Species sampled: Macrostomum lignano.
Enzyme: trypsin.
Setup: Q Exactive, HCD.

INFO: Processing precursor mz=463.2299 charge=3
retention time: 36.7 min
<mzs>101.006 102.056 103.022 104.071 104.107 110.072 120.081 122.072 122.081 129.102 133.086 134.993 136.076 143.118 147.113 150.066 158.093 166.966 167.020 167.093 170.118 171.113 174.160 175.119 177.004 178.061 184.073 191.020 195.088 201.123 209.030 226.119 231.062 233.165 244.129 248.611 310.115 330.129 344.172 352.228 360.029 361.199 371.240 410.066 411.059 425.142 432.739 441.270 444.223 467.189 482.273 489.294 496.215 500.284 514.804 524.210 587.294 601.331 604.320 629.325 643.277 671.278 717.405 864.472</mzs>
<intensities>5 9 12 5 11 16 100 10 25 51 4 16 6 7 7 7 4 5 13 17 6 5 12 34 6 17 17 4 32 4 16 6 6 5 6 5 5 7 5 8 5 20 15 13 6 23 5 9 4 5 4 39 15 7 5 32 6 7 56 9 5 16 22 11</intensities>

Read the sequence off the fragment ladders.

The neutral mass is 1386.668 Da for the 3+ precursor at m/z 463.2299.

In the y series, reading runs from the C-terminus and begins at water plus a proton (19.018):
y1 175.119: +156.101 = R
y2 361.199: +186.080 = W
y3 489.294: +128.095 = K
y4 604.320: +115.026 = D
y5 717.405: +113.085 = L/I
y6 864.472: +147.067 = F
Delta mass, final y ion to intact peptide (MH+): 523.20 = an unread stretch

We read the b series from the N-terminus, starting from a proton (1.007):
b2 195.088: +194.081 = a gap that fits G + H (order open)
b3 310.115: +115.027 = D
b4 425.142: +115.027 = D
b5 524.210: +99.068 = V
b6 671.278: +147.068 = F

From these steps alone: <gap 194.081>DDVFLDKWR. Each L may be isoleucine.

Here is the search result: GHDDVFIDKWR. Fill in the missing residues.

194.081 = GH (calculated 194.080)
The whole peptide comes to 1386.668 Da, against 1386.668 measured.

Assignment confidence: confident, 99%
Assignments: 110.072 = imm. H | 120.081 = imm. F | 158.093 = y1-NH3 | 167.093 = a2 | 175.119 = y1 | 195.088 = b2 | 231.062 = int(DD) | 244.129 = int(DK) | 310.115 = b3 | 330.129 = int(DDV) | 344.172 = y2-NH3 | 361.199 = y2 | 425.142 = b4 | 432.739 = y6²⁺ | 444.223 = y10³⁺ | 467.189 = int(HDDV) | 482.273 = y7²⁺ | 489.294 = y3 | 496.215 = a5 | 524.210 = b5 | 587.294 = y4-NH3 | 604.320 = y4 | 671.278 = b6 | 717.405 = y5 | 864.472 = y6